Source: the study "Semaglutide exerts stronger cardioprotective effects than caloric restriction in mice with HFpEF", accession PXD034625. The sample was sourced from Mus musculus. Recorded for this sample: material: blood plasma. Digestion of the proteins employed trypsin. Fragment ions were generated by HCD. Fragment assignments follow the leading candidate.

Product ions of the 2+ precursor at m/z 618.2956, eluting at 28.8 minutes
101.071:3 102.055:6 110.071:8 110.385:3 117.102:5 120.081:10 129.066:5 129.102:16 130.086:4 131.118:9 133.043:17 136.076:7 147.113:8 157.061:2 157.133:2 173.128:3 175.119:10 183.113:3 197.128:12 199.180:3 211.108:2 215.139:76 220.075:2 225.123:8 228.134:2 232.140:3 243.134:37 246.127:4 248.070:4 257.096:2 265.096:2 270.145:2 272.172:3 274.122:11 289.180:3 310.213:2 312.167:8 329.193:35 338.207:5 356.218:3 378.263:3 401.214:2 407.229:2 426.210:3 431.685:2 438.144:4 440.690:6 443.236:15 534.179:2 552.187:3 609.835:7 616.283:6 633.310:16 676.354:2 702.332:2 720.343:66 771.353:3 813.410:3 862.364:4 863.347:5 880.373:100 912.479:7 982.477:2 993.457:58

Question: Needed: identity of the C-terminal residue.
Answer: R = arginine.

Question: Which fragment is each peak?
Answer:
y7: 880.373
a2: 215.139
y6: 720.343
y8: 993.457
b2: 243.134
y3: 329.193
immonium C(cam): 133.043
y5: 633.310
y4: 443.236
IC[+57.0215] internal: 274.122
y1: 175.119
y3-NH3: 312.167
b2-H2O: 225.123
y5-NH3: 616.283
a1: 102.055
y7++: 440.690
b3-H2O: 338.207
y7-NH3: 863.347
y7-H2O: 862.364
IC[+57.0215]-CO internal: 246.127
C[+57.0215]S internal: 248.070
C[+57.0215]SW[+3.9949] internal: 438.144
y2: 232.140
y4-NH3: 426.210
b3: 356.218
C[+57.0215]SW[+3.9949]N internal: 552.187
C[+57.0215]S-CO internal: 220.075
y6-H2O: 702.332
y7-H2O++: 431.685

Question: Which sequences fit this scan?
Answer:
1. EIIC[+57.0215]SW[+3.9949]NPGR: 0.90

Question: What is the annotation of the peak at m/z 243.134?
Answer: m/z: 243.134 | Ion: b2 | Description: the first 2 residues (EI), charge 1+

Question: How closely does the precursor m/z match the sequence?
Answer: From the calculated m/z, 618.2955, an error of +0.2 ppm follows.